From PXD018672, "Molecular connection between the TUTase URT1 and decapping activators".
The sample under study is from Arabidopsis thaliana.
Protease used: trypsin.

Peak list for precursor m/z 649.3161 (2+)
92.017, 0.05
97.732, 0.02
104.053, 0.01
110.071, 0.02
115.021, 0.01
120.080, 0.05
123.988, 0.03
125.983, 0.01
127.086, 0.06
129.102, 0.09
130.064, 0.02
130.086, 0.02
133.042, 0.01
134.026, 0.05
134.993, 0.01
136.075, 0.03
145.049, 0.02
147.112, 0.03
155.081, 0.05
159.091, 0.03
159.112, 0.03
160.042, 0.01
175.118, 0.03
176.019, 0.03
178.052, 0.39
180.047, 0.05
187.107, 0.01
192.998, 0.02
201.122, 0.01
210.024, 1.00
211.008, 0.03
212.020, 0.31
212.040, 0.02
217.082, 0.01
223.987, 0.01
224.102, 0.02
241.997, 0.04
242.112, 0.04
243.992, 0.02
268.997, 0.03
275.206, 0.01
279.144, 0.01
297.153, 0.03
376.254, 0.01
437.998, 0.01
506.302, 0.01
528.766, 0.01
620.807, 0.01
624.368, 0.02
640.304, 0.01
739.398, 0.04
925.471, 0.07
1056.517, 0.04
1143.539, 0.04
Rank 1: GPSMWDTFTKK
Confidence: near certain, 99%
Modified residues: none
Calculated monoisotopic mass: 1296.6173 Da
Precursor error: +0.3 ppm
Matched intensity: 22%
Bond coverage: 9 of 10
Annotation: {"Imm-M": 104.053, "Imm-F": 120.080, "a2": 127.086, "y1-H2O": 129.102, "y1-NH3": 130.086, "y1": 147.112, "b2": 155.081, "Imm-W": 159.091, "b3-H2O": 224.102, "b3": 242.112, "y2": 275.206, "y3": 376.254, "y4-NH3": 506.302, "y8(2+)": 528.766, "y10(2+)": 620.807, "y5": 624.368, "precursor-H2O(2+)": 640.304, "y6": 739.398, "y7": 925.471, "y8": 1056.517, "y9": 1143.539}